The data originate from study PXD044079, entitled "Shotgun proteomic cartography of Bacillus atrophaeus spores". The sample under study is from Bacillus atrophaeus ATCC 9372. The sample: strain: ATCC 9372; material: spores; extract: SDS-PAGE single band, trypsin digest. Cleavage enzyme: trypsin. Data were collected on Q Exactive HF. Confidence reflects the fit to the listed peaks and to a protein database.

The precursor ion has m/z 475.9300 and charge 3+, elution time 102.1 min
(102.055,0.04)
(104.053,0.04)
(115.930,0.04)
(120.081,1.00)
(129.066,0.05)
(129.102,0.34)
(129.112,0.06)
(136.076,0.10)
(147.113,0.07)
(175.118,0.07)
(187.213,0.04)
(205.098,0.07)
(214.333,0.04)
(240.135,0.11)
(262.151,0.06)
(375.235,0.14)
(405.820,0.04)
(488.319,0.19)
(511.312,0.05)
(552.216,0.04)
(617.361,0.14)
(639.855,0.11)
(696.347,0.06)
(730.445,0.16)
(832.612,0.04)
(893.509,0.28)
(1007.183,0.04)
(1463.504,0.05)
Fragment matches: immonium F (120.081), y7 (893.509), y4 (488.319), y6 (730.445), y3 (375.235), y5 (617.361), y11^2+ (639.855), immonium Y (136.076), b2 (205.098), y1 (175.118), y2 (262.151), immonium R (129.112), int GA (129.066), y8^2+ (511.312), immonium E (102.055)
Call: FGAEKYLELLSR
Probability correct: 99%
Close rivals: none
Formula: C66H104N16O19
Calculated mass: 1424.7664 Da
Intensity explained: 73%
Bonds covered: 10 of 11
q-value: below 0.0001